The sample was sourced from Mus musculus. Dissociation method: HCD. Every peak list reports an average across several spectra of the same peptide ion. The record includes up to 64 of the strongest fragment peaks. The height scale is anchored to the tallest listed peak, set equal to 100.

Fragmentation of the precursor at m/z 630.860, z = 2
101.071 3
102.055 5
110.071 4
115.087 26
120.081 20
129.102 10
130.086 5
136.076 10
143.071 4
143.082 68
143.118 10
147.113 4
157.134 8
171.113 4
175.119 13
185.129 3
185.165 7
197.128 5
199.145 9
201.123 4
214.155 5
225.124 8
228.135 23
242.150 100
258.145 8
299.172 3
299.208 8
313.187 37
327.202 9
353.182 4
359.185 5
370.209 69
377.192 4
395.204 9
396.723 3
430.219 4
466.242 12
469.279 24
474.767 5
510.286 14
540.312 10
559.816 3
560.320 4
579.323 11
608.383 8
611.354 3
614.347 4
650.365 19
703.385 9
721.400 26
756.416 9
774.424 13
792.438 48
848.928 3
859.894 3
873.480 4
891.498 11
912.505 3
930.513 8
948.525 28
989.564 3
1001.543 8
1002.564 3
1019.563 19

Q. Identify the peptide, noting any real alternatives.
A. AVAAGVAWKIM[Oxidation]K
Match confidence: secure, 99%

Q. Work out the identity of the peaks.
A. 115.09 is int. AA-CO, 129.10 is y1-H2O, 130.09 is y1-NH3, 143.08 is int. AA, 143.12 is a2, 147.11 is y1, 171.11 is b2, 214.16 is a3, 228.14 is int. AGV, 242.15 is b3, 299.17 is int. VAAG, 313.19 is b4, 370.21 is b5, 396.72 is y6++, 469.28 is b6, 474.77 is y8++, 510.29 is y9++, 540.31 is b7, 721.40 is y5, 792.44 is y6, 891.50 is y7, 948.53 is y8, 1019.56 is y9

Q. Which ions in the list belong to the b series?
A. b2, b3, b4, b5, b6 and b7.